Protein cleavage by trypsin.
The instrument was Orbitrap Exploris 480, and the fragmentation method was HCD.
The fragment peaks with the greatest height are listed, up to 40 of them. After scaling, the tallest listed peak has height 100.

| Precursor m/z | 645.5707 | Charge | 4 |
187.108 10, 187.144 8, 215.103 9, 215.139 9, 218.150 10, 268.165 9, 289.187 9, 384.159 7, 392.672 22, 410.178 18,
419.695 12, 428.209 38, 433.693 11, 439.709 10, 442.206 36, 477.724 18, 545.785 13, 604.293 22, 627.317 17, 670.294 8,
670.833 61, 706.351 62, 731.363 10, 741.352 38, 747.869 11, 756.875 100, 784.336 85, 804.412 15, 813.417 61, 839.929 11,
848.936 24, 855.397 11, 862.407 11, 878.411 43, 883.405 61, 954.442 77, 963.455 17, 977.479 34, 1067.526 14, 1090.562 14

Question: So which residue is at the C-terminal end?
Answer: Lysine, i.e. K.

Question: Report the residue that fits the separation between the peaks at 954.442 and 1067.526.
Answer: Gap: 113.084 | Match: leucine or isoleucine (L/I) | Residue mass: 113.084

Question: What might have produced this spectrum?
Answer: SGQHPYNVALTASYIVHHGEEAAK
Confidence: high, 99%

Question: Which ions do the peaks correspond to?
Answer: 187.144: int(LT-CO); 215.139: int(LT); 218.150: y2; 289.187: y3; 384.159: b7-NH3^2+; 392.672: b7^2+; 410.178: b4; 433.693: b8-NH3^2+; 439.709: y8^2+; 442.206: b8^2+; 477.724: b9^2+; 545.785: y10^2+; 604.293: y6; 627.317: y11^2+; 670.294: b6; 670.833: y12^2+; 706.351: y13^2+; 741.352: y7; 747.869: y14-H2O^2+; 756.875: y14^2+; 784.336: b7; 804.412: y15-H2O^2+; 813.417: y15^2+; 839.929: y16-H2O^2+; 848.936: y16^2+; 878.411: y8; 883.405: b8; 954.442: b9; 977.479: y9; 1067.526: b10; 1090.562: y10

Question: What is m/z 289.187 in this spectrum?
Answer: The peak at m/z 289.187 belongs to y3, i.e. the last 3 residues (AAK), charge 1+.

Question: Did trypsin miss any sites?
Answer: No missed sites.

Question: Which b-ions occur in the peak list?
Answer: b4, b6, b7, b8, b9 and b10.